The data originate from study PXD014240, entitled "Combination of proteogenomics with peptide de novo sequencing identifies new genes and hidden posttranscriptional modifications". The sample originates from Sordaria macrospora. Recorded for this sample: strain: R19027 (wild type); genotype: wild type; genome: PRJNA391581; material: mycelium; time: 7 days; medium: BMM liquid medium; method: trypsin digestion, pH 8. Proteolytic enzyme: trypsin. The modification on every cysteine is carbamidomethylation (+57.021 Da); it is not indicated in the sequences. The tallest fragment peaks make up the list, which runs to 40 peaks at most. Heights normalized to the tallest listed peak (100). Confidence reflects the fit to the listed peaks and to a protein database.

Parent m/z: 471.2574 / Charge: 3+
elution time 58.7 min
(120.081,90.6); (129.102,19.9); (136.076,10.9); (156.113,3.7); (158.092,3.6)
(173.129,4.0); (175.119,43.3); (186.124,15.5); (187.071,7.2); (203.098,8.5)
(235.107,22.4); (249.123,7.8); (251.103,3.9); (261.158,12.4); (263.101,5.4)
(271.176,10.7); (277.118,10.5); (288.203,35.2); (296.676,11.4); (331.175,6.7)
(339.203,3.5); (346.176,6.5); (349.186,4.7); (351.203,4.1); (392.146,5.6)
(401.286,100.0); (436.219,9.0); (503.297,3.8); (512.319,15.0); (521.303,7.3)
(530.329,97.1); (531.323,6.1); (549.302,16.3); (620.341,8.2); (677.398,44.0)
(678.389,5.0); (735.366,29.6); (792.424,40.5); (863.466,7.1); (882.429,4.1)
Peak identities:
401.286  y3
530.329  y4
120.081  immonium F
677.398  y5
175.119  y1
792.424  y6
288.203  y2
735.366  b7
235.107  DF-CO internal
549.302  b5
186.124  b2
512.319  y4-H2O
136.076  immonium Y
271.176  y2-NH3
277.118  FE internal
436.219  b4
620.341  b6
249.123  FE-CO internal
187.071  AD internal
863.466  y7
331.175  b3-H2O
392.146  DFE internal
263.101  DF internal
349.186  b3
882.429  b8
251.103  YS internal
158.092  y1-NH3
339.203  y5 2+
Suggested sequence: GKYSLADFEILR, 99%
Modifications: none | Precursor mass error: -0.2 ppm | Matched intensity: 88% | Backbone bonds with an ion: 10 of 11 | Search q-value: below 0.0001 | From protein: cAMP-dependent protein kinase (SMACR_07080, A0A8S8ZHK5) | Organism: Sordaria macrospora | Order not shown by the fragments: G1-K2